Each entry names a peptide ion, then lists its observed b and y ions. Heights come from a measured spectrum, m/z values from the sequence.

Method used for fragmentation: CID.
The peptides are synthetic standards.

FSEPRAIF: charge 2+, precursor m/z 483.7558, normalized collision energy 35
<peaks>
166.086   23 "y1"
235.108   23 "b2"
279.170   3 "y2"
302.184   1 "y5++"
344.674   2 "b6++"
364.150   11 "b3"
366.706   3 "y6++"
401.216   37 "b7++"
410.222   1 "y7++"
461.203   6 "b4"
506.309   2 "y4"
603.361   100 "y5"
617.304   2 "b5"
688.341   6 "b6"
732.404   53 "y6"
801.425   58 "b7"
819.436   14 "y7"
</peaks>

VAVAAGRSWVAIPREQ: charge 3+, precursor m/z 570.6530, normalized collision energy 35
<peaks>
171.113   2 "b2"
265.140   4 "y4++"
270.181   4 "b3"
313.193   4 "b7++"
321.682   2 "y5++"
341.218   4 "b4"
357.201   3 "y6++"
406.735   5 "y7++"
412.255   7 "b5"
449.748   15 "b9++"
499.283   37 "b10++"
499.775   29 "y8++"
529.273   100 "y4"
534.801   40 "b11++"
543.291   3 "y9++"
591.343   93 "b12++"
621.341   2 "y10++"
625.378   3 "b7"
642.357   17 "y5"
649.852   30 "y11++"
685.370   27 "y12++"
712.410   5 "b8"
713.394   49 "y6"
717.920   3 "b14++"
720.889   42 "y13++"
770.423   45 "y14++"
782.441   11 "b15++"
805.942   4 "y15++"
812.462   9 "y7"
898.489   12 "b9"
997.558   5 "b10"
998.542   3 "y8"
1068.595   12 "b11"
1181.679   1 "b12"
</peaks>

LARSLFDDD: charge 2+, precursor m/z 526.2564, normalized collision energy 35
<peaks>
185.128   7 "b2"
249.072   15 "y2"
341.230   11 "b3"
344.711   2 "b6++"
364.099   11 "y3"
402.224   11 "b7++"
428.262   5 "b4"
434.196   3 "y7++"
459.738   100 "b8++"
469.714   7 "y8++"
511.167   30 "y4"
541.346   33 "b5"
624.251   2 "y5"
688.414   52 "b6"
711.283   8 "y6"
803.441   39 "b7"
867.384   12 "y7"
918.468   8 "b8"
938.421   3 "y8"
</peaks>

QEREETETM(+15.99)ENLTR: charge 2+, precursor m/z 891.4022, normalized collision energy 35
<peaks>
503.294   50 "y4"
672.295   25 "b5"
762.852   100 "y12++"
827.373   50 "y13++"
880.419   25 "y7"
902.385   25 "b7"
1110.510   50 "y9"
</peaks>

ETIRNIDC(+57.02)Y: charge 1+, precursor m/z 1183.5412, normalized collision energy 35
<peaks>
500.283   4 "b4"
614.326   2 "b5"
727.410   3 "b6"
840.367   1 "y6"
842.437   100 "b7"
953.451   1 "y7"
1002.467   7 "b8"
1054.499   9 "y8"
</peaks>

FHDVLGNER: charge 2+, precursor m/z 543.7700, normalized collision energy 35
<peaks>
175.119   3 "y1"
285.135   50 "b2"
294.659   2 "y5++"
304.162   2 "y2"
392.193   4 "b7++"
400.162   18 "b3"
418.204   3 "y3"
470.236   29 "y8++"
475.226   32 "y4"
499.230   42 "b4"
588.310   26 "y5"
612.314   19 "b5"
669.336   4 "b6"
687.378   25 "y6"
783.378   3 "b7"
802.405   100 "y7"
912.421   3 "b8"
</peaks>

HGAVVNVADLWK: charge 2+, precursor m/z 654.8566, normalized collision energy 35
<peaks>
195.088   16 "b2"
266.125   20 "b3"
333.192   23 "y2"
339.190   6 "b7++"
365.193   38 "b4"
366.208   6 "y6++"
374.709   4 "b8++"
423.229   1 "y7++"
432.222   2 "b9++"
446.276   44 "y3"
464.262   23 "b5"
472.764   1 "y8++"
488.764   2 "b10++"
522.298   2 "y9++"
557.816   8 "y10++"
561.303   19 "y4"
578.305   16 "b6"
581.804   14 "b11++"
586.327   2 "y11++"
632.340   33 "y5"
677.373   18 "b7"
731.409   14 "y6"
748.410   15 "b8"
845.452   57 "y7"
863.437   75 "b9"
944.520   100 "y8"
976.521   72 "b10"
1043.588   63 "y9"
1114.625   68 "y10"
1162.600   29 "b11"
1171.647   80 "y11"
</peaks>

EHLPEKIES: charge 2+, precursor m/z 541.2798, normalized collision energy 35
<peaks>
235.092   5 "y2"
267.109   23 "b2"
380.193   58 "b3"
408.229   2 "y7++"
424.237   5 "b7++"
476.271   12 "y4"
477.246   2 "b4"
488.759   56 "b8++"
702.367   100 "y6"
815.451   33 "y7"
847.467   7 "b7"
976.510   2 "b8"
</peaks>

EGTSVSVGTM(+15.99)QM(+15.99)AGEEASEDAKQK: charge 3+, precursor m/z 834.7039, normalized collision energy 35
<peaks>
438.725   3 "y8++"
474.303   4 "y4"
589.330   2 "y5"
596.278   3 "y11++"
631.797   2 "y12++"
660.320   2 "b7"
705.314   2 "y13++"
718.373   1 "y6"
769.344   5 "y14++"
805.405   3 "y7"
818.389   3 "b9"
876.442   1 "y8"
893.385   10 "y16++"
921.896   92 "y17++"
971.430   24 "y18++"
1005.485   4 "y9"
1014.946   100 "y19++"
1064.480   9 "y20++"
1107.996   8 "y21++"
</peaks>

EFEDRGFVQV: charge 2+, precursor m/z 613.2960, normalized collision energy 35
<peaks>
246.145   14 "y2"
277.118   1 "b2"
345.213   9 "y3"
367.659   1 "b6++"
406.161   1 "b3"
441.193   1 "b7++"
475.241   5 "y8++"
490.727   7 "b8++"
492.282   2 "y4"
521.188   1 "b4"
549.303   3 "y5"
554.757   100 "b9++"
677.289   3 "b5"
705.404   2 "y6"
734.310   20 "b6"
820.431   3 "y7"
881.379   14 "b7"
949.474   5 "y8"
980.447   36 "b8"
1108.506   2 "b9"
</peaks>